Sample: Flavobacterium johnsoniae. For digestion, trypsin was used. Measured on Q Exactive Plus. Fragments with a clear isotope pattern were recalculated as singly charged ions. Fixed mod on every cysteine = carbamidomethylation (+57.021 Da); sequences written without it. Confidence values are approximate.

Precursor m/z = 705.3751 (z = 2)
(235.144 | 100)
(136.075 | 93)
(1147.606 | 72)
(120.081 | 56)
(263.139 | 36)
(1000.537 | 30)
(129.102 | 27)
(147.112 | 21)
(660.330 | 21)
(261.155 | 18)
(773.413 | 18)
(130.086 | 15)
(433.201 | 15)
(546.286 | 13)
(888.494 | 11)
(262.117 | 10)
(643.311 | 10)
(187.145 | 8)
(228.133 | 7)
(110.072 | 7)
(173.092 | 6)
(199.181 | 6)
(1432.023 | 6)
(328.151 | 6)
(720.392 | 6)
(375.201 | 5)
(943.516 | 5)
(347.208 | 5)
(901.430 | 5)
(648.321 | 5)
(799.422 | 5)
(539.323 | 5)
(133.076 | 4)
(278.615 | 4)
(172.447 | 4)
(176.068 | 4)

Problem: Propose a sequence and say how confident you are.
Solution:
#1 YVFGGLINLGDNK, 99%

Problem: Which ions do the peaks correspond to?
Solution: 120.08: immonium F, 129.10: y(1)-H2O, 130.09: y(1)-NH3, 136.08: immonium Y, 147.11: y(1), 228.13: internal-IN, 235.14: a(2), 261.16: y(2), 262.12: internal-FGG, 263.14: b(2), 375.20: internal-FGGL, 433.20: y(4), 546.29: y(5), 660.33: y(6), 773.41: y(7), 943.52: y(9), 1000.54: y(10), 1147.61: y(11)

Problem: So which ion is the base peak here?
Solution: The peak at m/z 235.144 is a(2): the first 2 residues (YV), charge 1+, minus CO.

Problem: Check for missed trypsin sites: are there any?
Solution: None.

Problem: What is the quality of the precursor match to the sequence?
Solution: Error in ppm: +0.4 (calculated m/z 705.3748).

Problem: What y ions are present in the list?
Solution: y1, y2, y4, y5, y6, y7, y9, y10 and y11.